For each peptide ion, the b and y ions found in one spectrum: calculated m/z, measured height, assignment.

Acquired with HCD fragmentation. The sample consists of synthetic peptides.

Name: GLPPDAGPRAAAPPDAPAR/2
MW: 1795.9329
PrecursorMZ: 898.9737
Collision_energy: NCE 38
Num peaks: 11
175.119 24 y1
343.209 7 y3
414.246 100 y4
595.325 6 y12++
626.326 4 y6
659.355 41 y14++
723.378 14 y7
794.416 8 y8
813.921 5 y17++
936.490 5 y10
1383.702 49 b15

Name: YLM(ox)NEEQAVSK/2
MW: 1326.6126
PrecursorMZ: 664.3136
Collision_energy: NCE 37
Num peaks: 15
147.113 24 y1
234.145 100 y2
277.155 35 b2
333.213 30 y3
404.250 38 y4
424.190 13 b3
526.240 4 y9++
532.309 21 y5
661.352 32 y6
790.394 19 y7
796.318 3 b6
904.437 41 y8
995.414 1 b8
1051.472 21 y9
1164.557 2 y10

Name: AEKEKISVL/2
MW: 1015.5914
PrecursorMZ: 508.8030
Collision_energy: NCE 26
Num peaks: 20
132.102 31 y1
201.087 49 b2
231.170 21 y2
318.202 6 y3
329.182 4 b3
350.205 3 b6++
393.721 8 b7++
408.763 100 y7++
431.286 3 y4
443.256 86 b8++
458.225 11 b4
473.284 23 y8++
559.381 12 y5
586.320 8 b5
688.424 26 y6
699.404 15 b6
786.436 13 b7
816.519 34 y7
885.504 15 b8
945.562 1 y8

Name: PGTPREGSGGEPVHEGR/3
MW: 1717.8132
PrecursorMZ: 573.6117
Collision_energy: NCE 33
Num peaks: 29
155.081 24 b2
175.119 7 y1
181.095 5 y3++
232.140 34 y2
249.625 44 y4++
256.129 14 b3
299.159 5 y5++
347.685 96 y6++
361.183 26 y3
420.204 2 b9++
440.717 7 y8++
448.715 5 b10++
498.242 80 y4
513.236 35 b11++
541.255 5 y11++
561.762 18 b12++
597.310 28 y5
679.826 7 b14++
694.363 100 y6
732.353 51 y14++
744.347 5 b15++
782.379 2 b8
782.877 23 y15++
811.388 100 y16++
823.406 2 y7
839.401 5 b9
896.422 20 b10
1025.465 77 b11
1221.586 7 b13

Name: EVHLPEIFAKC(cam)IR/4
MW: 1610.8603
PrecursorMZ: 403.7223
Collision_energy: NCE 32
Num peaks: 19
175.119 36 y1
240.134 3 b4++
288.203 17 y2
288.668 29 y4++
324.187 47 y5++
366.177 28 b3
397.721 95 y6++
448.234 89 y3
454.263 21 y7++
479.261 8 b4
518.777 6 b9++
518.784 6 y8++
567.310 11 y9++
576.329 100 y4
647.366 90 y5
794.434 34 y6
907.518 2 y7
1036.546 2 b9
1036.561 2 y8

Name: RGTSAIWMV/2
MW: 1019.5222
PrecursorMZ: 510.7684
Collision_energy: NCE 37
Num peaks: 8
118.086 11 y1
249.127 20 y2
386.709 5 b7++
402.210 3 b4
473.247 34 b5
586.331 100 b6
772.410 64 b7
903.451 6 b8

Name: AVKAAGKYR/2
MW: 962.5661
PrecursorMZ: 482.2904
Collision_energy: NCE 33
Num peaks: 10
171.113 9 b2
175.119 32 y1
333.190 4 y6++
370.245 9 b4
397.238 55 y7++
446.772 13 y8++
523.299 16 y4
594.336 52 y5
665.373 100 y6
793.468 38 y7